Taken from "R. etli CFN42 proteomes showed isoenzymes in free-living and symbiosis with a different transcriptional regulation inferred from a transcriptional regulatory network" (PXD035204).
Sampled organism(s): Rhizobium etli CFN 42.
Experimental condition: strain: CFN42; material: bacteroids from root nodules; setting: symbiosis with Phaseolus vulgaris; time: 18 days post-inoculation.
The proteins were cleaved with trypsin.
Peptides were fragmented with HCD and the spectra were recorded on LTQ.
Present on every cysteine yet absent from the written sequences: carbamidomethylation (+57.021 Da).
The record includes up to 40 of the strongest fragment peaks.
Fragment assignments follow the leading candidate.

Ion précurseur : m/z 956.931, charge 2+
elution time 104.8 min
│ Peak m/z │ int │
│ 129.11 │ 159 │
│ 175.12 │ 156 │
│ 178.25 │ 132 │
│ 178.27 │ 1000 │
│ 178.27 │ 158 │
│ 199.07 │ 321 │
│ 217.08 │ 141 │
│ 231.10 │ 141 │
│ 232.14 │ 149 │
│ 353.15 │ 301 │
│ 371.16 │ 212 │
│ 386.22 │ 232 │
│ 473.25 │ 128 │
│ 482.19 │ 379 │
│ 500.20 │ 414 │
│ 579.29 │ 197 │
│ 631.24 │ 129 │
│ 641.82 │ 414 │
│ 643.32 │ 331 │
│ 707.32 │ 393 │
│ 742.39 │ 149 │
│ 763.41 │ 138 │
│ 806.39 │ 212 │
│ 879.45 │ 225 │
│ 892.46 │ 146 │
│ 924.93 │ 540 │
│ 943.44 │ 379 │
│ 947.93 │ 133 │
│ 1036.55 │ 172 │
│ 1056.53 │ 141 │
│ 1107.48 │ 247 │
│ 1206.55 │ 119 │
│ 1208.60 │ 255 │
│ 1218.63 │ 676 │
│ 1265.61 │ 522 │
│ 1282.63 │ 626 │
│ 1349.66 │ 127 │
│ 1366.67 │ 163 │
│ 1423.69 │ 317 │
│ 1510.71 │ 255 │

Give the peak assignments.
ion	m/z
y1 +R	175.12
y2 +G	232.14
y4 +PG	386.22
y5 +S	473.25
y7 +SM(ox)	707.32
y8 +V	806.39
y9 +H	943.44
y10 +L	1056.53
y12 +PE	1282.63
y12++	641.82
b4	371.16
b5 +E	500.20
b6 +M	631.24
b10	1107.48
b11 +V	1206.55
y7-CH4SO	643.32
y8-CH4SO	742.39
y9-CH4SO	879.45
y12-CH4SO	1218.63
y13-CH4SO	1349.66
b4-H2O	353.15
b5-H2O	482.19
precursor-CH4SO++	924.93
precursor-H2O++	947.93
int. SE-H2O	199.07
int. SE	217.08

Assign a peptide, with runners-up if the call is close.
(pyro)-QTASEMPELHVSM(ox)SPGGR
Probability correct: 0.99
Further peaks fit a co-eluting peptide: TETASGTGGDSSVALFAEGR (2+), giving b2 231.10, y5 579.29, y7 763.41, y10 1036.55, y12 1208.60, y13 1265.61, y14 1366.67, y15 1423.69, y16 1510.71